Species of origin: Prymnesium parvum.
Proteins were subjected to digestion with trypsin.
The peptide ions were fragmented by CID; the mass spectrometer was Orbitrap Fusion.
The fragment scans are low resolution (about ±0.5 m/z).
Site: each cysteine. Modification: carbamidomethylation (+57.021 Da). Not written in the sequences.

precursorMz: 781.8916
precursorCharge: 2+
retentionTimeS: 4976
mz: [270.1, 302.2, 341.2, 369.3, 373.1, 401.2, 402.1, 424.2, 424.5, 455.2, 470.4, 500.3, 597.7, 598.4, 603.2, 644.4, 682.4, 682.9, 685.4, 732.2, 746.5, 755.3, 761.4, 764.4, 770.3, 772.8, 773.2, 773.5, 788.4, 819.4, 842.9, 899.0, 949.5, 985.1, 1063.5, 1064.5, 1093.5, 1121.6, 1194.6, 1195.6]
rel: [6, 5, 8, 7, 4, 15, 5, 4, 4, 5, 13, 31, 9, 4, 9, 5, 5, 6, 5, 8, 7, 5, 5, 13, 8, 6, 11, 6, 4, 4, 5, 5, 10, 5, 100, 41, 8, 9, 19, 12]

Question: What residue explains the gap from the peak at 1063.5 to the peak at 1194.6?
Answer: Spacing 131.1 -> methionine (M), residue mass 131.0.

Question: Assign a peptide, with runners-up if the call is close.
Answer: {"VVAVMPFSEPTTER": "99%"}

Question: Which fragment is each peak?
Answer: [(1063.5, "y9"), (1064.5, "y9+i"), (500.3, "b5"), (1194.6, "y10"), (401.2, "y7-H2O(2+)"), (1195.6, "y10+i"), (773.2, "p-H2O(2+)"), (949.5, "y8-NH3"), (603.2, "y5"), (597.7, "y10(2+)"), (341.2, "a4"), (369.3, "b4"), (270.1, "b3"), (682.9, "y12(2+)"), (819.4, "y7")]

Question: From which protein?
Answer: SOUL heme-binding protein (AB1Y20_001072, A0AB34KAX1), residues 335 to 348.

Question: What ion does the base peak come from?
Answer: Peak m/z 1063.5 -> y9: the last 9 residues (PFSEPTTER), charge 1+.